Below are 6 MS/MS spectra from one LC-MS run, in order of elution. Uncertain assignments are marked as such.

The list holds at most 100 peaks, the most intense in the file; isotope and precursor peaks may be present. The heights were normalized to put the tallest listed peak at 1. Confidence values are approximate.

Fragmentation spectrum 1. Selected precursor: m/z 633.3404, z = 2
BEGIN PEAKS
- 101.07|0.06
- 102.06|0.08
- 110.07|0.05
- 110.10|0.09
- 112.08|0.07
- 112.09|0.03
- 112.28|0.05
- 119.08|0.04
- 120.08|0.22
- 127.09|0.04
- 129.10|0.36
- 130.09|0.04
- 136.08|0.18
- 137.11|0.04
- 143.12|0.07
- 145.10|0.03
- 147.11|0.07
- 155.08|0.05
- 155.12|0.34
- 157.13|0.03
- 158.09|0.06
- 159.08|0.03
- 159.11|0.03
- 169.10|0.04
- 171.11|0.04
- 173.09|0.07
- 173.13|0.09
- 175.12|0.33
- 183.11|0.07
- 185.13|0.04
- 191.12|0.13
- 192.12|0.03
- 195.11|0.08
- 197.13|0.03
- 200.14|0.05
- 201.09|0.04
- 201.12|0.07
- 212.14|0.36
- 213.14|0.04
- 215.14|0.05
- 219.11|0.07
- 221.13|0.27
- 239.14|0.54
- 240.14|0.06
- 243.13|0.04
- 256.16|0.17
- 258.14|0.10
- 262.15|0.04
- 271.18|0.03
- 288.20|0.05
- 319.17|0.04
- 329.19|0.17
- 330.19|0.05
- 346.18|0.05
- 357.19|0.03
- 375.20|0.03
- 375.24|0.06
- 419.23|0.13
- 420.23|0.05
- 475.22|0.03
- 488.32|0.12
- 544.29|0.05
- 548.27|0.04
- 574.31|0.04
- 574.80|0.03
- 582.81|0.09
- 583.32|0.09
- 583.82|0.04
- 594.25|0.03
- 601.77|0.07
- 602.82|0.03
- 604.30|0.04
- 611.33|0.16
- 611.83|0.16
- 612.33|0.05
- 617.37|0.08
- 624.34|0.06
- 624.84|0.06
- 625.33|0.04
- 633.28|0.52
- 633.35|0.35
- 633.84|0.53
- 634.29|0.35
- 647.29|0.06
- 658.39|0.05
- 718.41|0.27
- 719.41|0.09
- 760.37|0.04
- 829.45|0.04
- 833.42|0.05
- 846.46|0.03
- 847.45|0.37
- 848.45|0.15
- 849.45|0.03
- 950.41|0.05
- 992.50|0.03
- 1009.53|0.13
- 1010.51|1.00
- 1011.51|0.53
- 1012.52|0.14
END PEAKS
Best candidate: (+26)-TKYETELSLR (low)
Annotated peaks: [(102.06, "imm(E)"), (112.09, "imm(R-NH3)"), (136.08, "imm(Y)"), (158.09, "y1-NH3"), (173.13, "internal LS-CO"), (175.12, "y1"), (183.11, "internal LS-H2O"), (201.12, "internal LS"), (215.14, "internal EL-CO"), (239.14, "b2-NH3"), (240.14, "b2-NH3+i"), (243.13, "internal EL"), (256.16, "b2"), (271.18, "y2-NH3"), (288.20, "y2"), (419.23, "b3"), (488.32, "y4"), (548.27, "b4"), (617.37, "y5"), (718.41, "y6"), (719.41, "y6+i"), (829.45, "y7-H2O"), (847.45, "y7"), (848.45, "y7+i"), (849.45, "y7+2i"), (992.50, "y8-H2O"), (1010.51, "y8"), (1011.51, "y8+i"), (1012.52, "y8+2i")]

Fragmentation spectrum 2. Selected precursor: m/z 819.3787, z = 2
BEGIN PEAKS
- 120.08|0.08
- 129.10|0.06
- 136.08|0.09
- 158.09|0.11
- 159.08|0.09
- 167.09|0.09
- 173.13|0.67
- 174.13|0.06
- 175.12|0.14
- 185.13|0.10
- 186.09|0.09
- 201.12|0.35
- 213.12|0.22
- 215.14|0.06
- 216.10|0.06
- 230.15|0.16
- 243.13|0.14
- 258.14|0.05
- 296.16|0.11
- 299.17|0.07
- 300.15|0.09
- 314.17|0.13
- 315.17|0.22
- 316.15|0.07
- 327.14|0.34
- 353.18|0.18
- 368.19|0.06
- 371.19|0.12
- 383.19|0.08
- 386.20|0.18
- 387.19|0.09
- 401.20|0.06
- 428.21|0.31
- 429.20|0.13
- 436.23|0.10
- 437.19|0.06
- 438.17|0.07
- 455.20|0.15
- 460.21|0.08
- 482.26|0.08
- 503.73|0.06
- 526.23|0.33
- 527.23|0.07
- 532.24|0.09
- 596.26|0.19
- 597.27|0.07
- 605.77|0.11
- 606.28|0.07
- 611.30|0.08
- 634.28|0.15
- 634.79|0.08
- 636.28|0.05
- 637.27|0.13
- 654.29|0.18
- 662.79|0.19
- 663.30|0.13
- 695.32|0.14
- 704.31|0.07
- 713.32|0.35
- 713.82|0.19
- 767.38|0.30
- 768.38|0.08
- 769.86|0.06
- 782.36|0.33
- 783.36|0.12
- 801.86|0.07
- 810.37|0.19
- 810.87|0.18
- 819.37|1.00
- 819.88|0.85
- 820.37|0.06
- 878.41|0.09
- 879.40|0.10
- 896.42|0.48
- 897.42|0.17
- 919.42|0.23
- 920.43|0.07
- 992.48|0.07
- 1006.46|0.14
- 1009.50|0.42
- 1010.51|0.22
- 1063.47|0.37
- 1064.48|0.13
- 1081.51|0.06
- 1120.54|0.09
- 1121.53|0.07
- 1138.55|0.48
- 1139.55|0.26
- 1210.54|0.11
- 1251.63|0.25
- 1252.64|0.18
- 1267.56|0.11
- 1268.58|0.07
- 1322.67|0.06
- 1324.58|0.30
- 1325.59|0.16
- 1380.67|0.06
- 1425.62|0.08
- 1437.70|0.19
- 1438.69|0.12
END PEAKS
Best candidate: (ac)-GLTGGFGSHSVC(cam)GGFR (fairly high)
Annotated peaks: [(120.08, "imm(F)"), (158.09, "y1-NH3"), (159.08, "internal TG"), (175.12, "y1"), (185.13, "a2"), (213.12, "b2"), (215.14, "internal LT"), (216.10, "internal TGG"), (296.16, "b3-H2O"), (314.17, "b3"), (353.18, "b4-H2O"), (371.19, "b4"), (428.21, "b5"), (436.23, "y4"), (460.21, "y8²⁺"), (503.73, "y9²⁺"), (532.24, "y10²⁺"), (596.26, "y5"), (597.27, "y5+i"), (605.77, "y11²⁺"), (606.28, "y11²⁺+i"), (634.28, "y12²⁺"), (634.79, "y12²⁺+i"), (662.79, "y13²⁺"), (663.30, "y13²⁺+i"), (695.32, "y6"), (704.31, "y14-H2O²⁺"), (713.32, "y14²⁺"), (713.82, "y14²⁺+i"), (769.86, "y15²⁺"), (782.36, "y7"), (783.36, "y7+i"), (810.37, "precursor-H2O²⁺"), (810.87, "precursor-H2O²⁺+i"), (819.37, "precursor²⁺"), (819.88, "precursor²⁺+i"), (919.42, "y8"), (920.43, "y8+i"), (1063.47, "y10"), (1064.48, "y10+i"), (1210.54, "y11"), (1267.56, "y12"), (1324.58, "y13"), (1325.59, "y13+i"), (1425.62, "y14")]

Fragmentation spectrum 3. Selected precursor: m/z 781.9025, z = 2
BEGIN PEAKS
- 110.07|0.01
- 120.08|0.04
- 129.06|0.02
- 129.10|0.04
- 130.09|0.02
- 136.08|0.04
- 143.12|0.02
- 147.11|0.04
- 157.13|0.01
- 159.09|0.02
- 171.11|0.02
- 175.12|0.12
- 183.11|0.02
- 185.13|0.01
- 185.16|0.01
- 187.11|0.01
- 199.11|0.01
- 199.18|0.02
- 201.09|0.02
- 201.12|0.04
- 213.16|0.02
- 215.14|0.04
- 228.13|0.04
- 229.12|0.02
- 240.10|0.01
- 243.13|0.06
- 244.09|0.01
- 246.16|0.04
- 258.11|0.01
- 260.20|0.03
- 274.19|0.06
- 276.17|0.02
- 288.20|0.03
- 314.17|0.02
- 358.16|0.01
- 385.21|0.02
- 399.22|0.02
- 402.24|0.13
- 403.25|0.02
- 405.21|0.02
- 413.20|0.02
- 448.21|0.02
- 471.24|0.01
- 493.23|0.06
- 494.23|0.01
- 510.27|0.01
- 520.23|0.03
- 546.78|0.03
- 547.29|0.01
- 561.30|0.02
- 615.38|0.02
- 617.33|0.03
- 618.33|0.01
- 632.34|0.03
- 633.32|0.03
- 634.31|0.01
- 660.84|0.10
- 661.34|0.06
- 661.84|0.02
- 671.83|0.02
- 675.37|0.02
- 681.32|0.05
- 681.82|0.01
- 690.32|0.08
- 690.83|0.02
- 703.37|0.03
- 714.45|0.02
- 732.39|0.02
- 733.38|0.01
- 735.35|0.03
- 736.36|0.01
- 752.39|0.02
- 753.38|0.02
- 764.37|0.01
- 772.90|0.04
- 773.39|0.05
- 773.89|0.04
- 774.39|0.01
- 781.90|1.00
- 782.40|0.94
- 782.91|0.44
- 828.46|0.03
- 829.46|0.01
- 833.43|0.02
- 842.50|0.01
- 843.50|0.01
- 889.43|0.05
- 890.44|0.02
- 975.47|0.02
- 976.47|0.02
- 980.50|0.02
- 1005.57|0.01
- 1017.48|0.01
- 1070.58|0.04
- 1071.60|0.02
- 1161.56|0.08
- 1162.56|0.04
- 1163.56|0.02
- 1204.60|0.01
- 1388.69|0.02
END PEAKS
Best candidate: IELDIEPTIDLNR plus a sodium ion in place of a proton (+21.982 Da), site not determined (fairly high)
Annotated peaks: [(175.12, "y1"), (215.14, "a2"), (243.13, "b2"), (402.24, "y3"), (403.25, "y3+i"), (493.23, "b4"), (494.23, "b4+i"), (660.84, "y11²⁺"), (661.34, "y11²⁺+i"), (661.84, "y11²⁺+2i"), (735.35, "b6"), (736.36, "b6+i"), (772.90, "precursor-H2O²⁺"), (773.39, "precursor-NH3²⁺"), (773.89, "precursor-NH3²⁺+i"), (774.39, "precursor-NH3²⁺+2i"), (781.90, "precursor²⁺"), (782.40, "precursor²⁺+i"), (782.91, "precursor²⁺+2i"), (828.46, "y7"), (1070.58, "y9"), (1161.56, "b10"), (1162.56, "b10+i"), (1163.56, "b10+2i"), (1388.69, "b12")]

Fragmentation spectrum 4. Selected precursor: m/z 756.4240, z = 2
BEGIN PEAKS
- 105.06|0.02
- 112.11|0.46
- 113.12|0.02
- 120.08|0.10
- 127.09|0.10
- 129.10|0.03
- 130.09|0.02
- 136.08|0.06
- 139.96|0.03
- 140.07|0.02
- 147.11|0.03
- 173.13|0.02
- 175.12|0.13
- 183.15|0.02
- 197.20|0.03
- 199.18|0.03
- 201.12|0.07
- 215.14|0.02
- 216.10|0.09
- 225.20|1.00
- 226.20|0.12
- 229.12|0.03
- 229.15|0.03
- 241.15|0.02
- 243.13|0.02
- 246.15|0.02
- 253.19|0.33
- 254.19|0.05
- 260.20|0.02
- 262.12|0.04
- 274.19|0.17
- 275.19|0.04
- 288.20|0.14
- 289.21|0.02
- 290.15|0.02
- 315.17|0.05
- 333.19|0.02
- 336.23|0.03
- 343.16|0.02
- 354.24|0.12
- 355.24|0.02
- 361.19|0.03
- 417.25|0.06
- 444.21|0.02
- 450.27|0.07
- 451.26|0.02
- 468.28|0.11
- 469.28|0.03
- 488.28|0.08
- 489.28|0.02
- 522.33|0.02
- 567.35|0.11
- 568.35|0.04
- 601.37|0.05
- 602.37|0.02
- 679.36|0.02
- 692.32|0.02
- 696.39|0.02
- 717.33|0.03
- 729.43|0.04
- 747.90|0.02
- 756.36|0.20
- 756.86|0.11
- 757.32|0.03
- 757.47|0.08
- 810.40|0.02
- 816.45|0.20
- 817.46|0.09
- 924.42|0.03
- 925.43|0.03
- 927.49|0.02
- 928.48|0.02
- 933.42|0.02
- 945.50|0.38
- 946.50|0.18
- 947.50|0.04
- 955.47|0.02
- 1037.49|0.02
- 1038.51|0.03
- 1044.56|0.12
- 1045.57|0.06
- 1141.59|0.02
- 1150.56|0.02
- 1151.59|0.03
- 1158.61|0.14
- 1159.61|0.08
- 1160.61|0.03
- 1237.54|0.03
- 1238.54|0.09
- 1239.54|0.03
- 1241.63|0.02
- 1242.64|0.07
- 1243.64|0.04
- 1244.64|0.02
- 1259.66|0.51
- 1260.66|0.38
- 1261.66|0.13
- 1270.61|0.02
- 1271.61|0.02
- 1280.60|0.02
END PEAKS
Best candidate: (+26)-LITNVESQLAEIR (low)
Annotated peaks: [(112.11, "a1"), (113.12, "a1+i"), (175.12, "y1"), (201.12, "internal VE-CO"), (215.14, "internal IT"), (216.10, "internal TN"), (225.20, "a2"), (226.20, "a2+i"), (229.12, "internal VE"), (243.13, "internal EI"), (253.19, "b2"), (254.19, "b2+i"), (288.20, "y2"), (289.21, "y2+i"), (315.17, "internal TNV"), (336.23, "b3-H2O"), (343.16, "internal NVE"), (354.24, "b3"), (355.24, "b3+i"), (417.25, "y3"), (444.21, "internal TNVE"), (450.27, "b4-H2O"), (451.26, "b4-NH3"), (468.28, "b4"), (469.28, "b4+i"), (488.28, "y4"), (489.28, "y4+i"), (567.35, "b5"), (568.35, "b5+i"), (601.37, "y5"), (602.37, "y5+i"), (679.36, "b6-NH3"), (696.39, "b6"), (729.43, "y6"), (816.45, "y7"), (817.46, "y7+i"), (927.49, "y8-H2O"), (928.48, "y8-NH3"), (945.50, "y8"), (946.50, "y8+i"), (947.50, "y8+2i"), (1044.56, "y9"), (1045.57, "y9+i"), (1158.61, "y10"), (1159.61, "y10+i"), (1160.61, "y10+2i"), (1241.63, "y11-H2O"), (1242.64, "y11-NH3"), (1243.64, "y11-NH3+i"), (1244.64, "y11-NH3+2i"), (1259.66, "y11"), (1260.66, "y11+i"), (1261.66, "y11+2i")]

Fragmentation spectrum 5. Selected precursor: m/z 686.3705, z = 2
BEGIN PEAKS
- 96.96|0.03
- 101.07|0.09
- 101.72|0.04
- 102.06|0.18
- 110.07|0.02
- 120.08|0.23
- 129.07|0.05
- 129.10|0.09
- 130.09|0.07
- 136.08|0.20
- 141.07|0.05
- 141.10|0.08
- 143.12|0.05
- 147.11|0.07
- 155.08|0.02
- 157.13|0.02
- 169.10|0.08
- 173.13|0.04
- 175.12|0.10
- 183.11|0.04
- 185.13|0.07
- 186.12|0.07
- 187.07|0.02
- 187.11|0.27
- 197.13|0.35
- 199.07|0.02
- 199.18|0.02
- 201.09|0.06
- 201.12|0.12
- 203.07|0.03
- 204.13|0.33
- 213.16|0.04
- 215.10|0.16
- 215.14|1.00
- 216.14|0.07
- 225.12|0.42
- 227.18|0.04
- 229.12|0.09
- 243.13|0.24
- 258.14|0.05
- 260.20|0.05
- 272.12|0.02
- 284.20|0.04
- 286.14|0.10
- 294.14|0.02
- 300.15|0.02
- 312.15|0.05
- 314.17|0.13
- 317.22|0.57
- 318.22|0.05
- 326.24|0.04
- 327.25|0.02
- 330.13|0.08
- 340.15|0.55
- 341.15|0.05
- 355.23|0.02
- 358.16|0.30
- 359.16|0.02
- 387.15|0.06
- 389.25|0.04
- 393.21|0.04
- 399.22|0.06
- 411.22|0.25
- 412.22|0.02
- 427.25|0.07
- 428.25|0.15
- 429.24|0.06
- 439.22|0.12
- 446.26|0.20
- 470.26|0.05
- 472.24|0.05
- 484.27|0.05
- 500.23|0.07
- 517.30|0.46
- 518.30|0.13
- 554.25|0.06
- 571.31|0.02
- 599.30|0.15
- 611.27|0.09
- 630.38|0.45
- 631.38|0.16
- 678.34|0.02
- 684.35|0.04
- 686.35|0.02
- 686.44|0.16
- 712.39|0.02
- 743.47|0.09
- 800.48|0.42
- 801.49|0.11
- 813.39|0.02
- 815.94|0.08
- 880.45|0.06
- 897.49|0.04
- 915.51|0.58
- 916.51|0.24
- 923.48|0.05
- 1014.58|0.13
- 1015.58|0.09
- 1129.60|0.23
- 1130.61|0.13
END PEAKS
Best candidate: ELDVDGIIAEIK(cam) (low); alternatively ELDVDGIIAE(cam)IK (very low)
Annotated peaks (best match): [(102.06, "a1"), (157.13, "internal IA-CO"), (185.13, "internal IA"), (186.12, "y1-H2O"), (187.11, "y1-NH3"), (199.18, "internal II-CO"), (201.09, "internal AE"), (201.12, "internal LD-CO"), (204.13, "y1"), (215.14, "a2"), (216.14, "a2+i"), (225.12, "b2-H2O"), (227.18, "internal II"), (229.12, "internal LD"), (243.13, "b2"), (272.12, "internal VDG"), (284.20, "internal GII"), (286.14, "internal DGI"), (314.17, "internal IAE"), (317.22, "y2"), (318.22, "y2+i"), (330.13, "internal DVD"), (340.15, "b3-H2O"), (341.15, "b3-H2O+i"), (355.23, "internal GIIA"), (358.16, "b3"), (359.16, "b3+i"), (387.15, "internal DVDG"), (399.22, "internal DGII"), (427.25, "internal IIAE"), (428.25, "y3-H2O"), (429.24, "y3-NH3"), (439.22, "b4-H2O"), (446.26, "y3"), (517.30, "y4"), (518.30, "y4+i"), (554.25, "b5-H2O"), (611.27, "b6-H2O"), (630.38, "y5"), (631.38, "y5+i"), (743.47, "y6"), (800.48, "y7"), (801.49, "y7+i"), (915.51, "y8"), (916.51, "y8+i"), (1014.58, "y9"), (1015.58, "y9+i"), (1129.60, "y10"), (1130.61, "y10+i")]

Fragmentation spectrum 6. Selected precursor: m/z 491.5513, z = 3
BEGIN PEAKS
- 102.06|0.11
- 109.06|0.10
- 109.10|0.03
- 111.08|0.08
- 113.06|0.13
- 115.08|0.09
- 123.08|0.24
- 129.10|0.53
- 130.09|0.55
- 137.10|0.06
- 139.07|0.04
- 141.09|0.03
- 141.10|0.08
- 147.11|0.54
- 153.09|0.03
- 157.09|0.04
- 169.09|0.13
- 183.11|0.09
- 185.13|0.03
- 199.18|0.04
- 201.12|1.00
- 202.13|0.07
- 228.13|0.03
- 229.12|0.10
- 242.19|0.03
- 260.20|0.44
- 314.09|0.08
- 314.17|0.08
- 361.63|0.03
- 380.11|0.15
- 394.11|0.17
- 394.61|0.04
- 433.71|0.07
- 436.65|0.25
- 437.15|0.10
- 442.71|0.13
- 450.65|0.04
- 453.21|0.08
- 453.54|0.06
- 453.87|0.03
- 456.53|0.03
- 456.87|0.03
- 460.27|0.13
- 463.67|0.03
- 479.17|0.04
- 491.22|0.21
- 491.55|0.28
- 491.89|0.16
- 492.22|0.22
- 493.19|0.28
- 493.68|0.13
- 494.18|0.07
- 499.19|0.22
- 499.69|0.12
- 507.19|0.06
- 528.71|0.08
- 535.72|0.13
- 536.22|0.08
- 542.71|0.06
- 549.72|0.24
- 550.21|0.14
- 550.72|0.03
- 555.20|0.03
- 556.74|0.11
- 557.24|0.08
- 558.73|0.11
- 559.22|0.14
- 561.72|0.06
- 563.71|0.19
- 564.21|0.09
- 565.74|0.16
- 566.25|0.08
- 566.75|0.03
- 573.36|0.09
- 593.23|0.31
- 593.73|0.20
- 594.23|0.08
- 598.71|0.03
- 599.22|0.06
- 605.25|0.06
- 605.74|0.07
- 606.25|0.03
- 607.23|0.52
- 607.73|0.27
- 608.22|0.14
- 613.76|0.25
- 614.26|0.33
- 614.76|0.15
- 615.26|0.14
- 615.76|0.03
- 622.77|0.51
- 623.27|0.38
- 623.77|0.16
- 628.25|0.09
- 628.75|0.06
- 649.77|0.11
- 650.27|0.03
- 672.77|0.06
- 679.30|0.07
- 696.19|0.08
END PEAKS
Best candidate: DLNMDC(cam)IIAEIK + a calcium ion in place of two protons (+37.947 Da) (site open) (fairly high)
Annotated peaks: [(102.06, "imm(E)"), (129.10, "y1-H2O"), (130.09, "y1-NH3"), (147.11, "y1"), (201.12, "a2"), (202.13, "a2+i"), (229.12, "b2"), (242.19, "y2-H2O"), (260.20, "y2"), (314.17, "internal IAE"), (453.21, "y11³⁺"), (453.54, "y11³⁺+i"), (453.87, "y11³⁺+2i"), (460.27, "y4"), (491.55, "precursor³⁺"), (491.89, "precursor³⁺+i"), (492.22, "precursor³⁺+2i"), (556.74, "y9-H2O²⁺"), (557.24, "y9-NH3²⁺"), (565.74, "y9²⁺"), (566.25, "y9²⁺+i"), (566.75, "y9²⁺+2i"), (573.36, "y5"), (613.76, "y10-H2O²⁺"), (614.26, "y10-NH3²⁺"), (614.76, "y10-NH3²⁺+i"), (615.26, "y10-NH3²⁺+2i"), (615.76, "y10-NH3²⁺+3i"), (622.77, "y10²⁺"), (623.27, "y10²⁺+i"), (623.77, "y10²⁺+2i"), (679.30, "y11²⁺")]

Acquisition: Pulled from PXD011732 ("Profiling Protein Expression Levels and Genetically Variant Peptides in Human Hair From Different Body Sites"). The biological material was derived from Homo sapiens. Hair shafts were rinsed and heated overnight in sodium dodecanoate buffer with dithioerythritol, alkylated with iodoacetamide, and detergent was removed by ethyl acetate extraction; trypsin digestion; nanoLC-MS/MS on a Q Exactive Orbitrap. Peptides were generated by digestion with trypsin. Acquired on Q Exactive with HCD.